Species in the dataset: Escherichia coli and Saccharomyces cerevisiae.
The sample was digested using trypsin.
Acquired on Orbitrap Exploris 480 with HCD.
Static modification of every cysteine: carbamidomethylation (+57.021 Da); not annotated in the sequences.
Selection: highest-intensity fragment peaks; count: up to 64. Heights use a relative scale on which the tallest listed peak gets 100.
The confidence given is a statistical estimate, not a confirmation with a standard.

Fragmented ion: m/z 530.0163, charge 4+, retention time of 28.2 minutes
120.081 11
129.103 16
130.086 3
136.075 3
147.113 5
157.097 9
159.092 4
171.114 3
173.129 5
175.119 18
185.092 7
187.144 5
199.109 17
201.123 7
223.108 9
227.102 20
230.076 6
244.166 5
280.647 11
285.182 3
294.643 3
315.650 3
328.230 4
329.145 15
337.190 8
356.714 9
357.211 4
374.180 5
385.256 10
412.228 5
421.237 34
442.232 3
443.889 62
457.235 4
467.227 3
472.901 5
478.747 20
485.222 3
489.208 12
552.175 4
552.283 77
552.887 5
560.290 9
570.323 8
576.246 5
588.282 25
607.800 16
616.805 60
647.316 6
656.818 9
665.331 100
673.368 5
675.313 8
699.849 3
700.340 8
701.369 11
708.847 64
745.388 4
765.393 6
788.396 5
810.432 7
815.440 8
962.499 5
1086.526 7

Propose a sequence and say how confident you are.
MKNDVISPEFDENGRPLR, high

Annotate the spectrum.
120.081 = imm(F) | 157.097 = internal SP-CO | 173.129 = internal IS-CO | 175.119 = y1 | 185.092 = internal SP | 199.109 = internal PE-CO | 201.123 = internal IS | 227.102 = internal PE | 230.076 = internal ND | 294.643 = b5++ | 329.145 = internal NDV | 356.714 = y6++ | 374.180 = b3 | 385.256 = y3 | 412.228 = y7-H2O++ | 421.237 = y7++ | 442.232 = internal NDVI | 443.889 = y11+++ | 472.901 = y12+++ | 478.747 = y8++ | 489.208 = b4 | 552.283 = y9++ | 560.290 = a5 | 588.282 = b5 | 607.800 = y10-H2O++ | 616.805 = y10++ | 656.818 = y11-NH3++ | 665.331 = y11++ | 673.368 = a6 | 699.849 = y12-H2O++ | 700.340 = y12-NH3++ | 701.369 = b6 | 708.847 = y12++ | 765.393 = y13++ | 788.396 = b7 | 1086.526 = y9-NH3

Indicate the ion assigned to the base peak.
The peak at m/z 665.331 is the ion y11++, which here means the last 11 residues (PEFDENGRPLR), charge 2+.

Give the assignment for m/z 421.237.
The ion y7++ accounts for m/z 421.237: the last 7 residues (ENGRPLR), charge 2+.